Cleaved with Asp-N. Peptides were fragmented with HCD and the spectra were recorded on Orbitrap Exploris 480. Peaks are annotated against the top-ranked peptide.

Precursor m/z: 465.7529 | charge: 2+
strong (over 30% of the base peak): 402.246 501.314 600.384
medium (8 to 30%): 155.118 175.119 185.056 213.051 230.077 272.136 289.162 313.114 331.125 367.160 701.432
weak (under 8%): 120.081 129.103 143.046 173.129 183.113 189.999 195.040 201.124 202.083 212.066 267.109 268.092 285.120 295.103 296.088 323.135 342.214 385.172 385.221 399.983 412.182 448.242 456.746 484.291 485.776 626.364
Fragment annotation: 173.129 = int TV-CO, 175.119 = y1, 183.113 = int TV-H2O, 201.124 = int TV, 202.083 = a2, 212.066 = b2-H2O, 213.051 = b2-NH3, 230.077 = b2, 272.136 = y2-NH3, 289.162 = y2, 313.114 = b3-H2O, 331.125 = b3, 342.214 = y6-H2O^2+, 385.221 = y3-NH3, 402.246 = y3, 412.182 = b4-H2O, 456.746 = p-H2O^2+, 484.291 = y4-NH3, 501.314 = y4, 600.384 = y5, 701.432 = y6
Ranked matches:
1. DNTVVLNR	secure, 99%
PTMs: none
Formula: C38H67N13O14
Theoretical neutral mass: 929.4930 Da
Neutral mass: 929.491 Da
Residues the ladder does not order: D1-N2